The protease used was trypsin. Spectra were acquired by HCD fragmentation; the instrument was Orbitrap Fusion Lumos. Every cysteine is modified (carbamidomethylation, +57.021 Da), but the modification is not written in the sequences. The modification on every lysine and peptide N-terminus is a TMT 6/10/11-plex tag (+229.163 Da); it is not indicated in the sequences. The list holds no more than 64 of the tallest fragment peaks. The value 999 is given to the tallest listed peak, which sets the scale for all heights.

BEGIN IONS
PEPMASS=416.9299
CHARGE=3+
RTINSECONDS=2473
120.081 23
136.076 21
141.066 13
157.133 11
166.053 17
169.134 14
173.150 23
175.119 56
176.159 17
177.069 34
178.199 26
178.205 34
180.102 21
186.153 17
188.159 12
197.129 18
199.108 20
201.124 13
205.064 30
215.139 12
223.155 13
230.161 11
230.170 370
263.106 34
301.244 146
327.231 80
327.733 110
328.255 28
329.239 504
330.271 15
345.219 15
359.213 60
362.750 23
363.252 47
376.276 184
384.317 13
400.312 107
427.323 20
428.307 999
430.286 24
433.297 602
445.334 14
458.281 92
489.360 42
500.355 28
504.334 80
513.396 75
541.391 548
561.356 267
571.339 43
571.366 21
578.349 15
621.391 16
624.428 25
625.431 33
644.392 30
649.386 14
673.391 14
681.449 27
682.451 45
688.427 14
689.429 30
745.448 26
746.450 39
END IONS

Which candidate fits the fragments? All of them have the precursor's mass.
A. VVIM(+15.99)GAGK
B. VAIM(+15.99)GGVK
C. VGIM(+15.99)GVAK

VVIM(+15.99)GAGK (A). b and y ions matched in the spectrum: 9 for A, 2 for B and 2 for C.

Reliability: 0.99
Fragment assignments:
ion	m/z
b2	428.31
y2	433.30
b3	541.39
b1	329.24
whole tag	230.17
y4	561.36
y1	376.28
a1	301.24
a2	400.31
y3	504.33
a3	513.40
internal-M(+15.99)G-CO	177.07
internal-M(+15.99)G	205.06
y5-CH4SO	644.39
b5-CH4SO	681.45
b5	745.45
b4-CH4SO	624.43
b4	688.43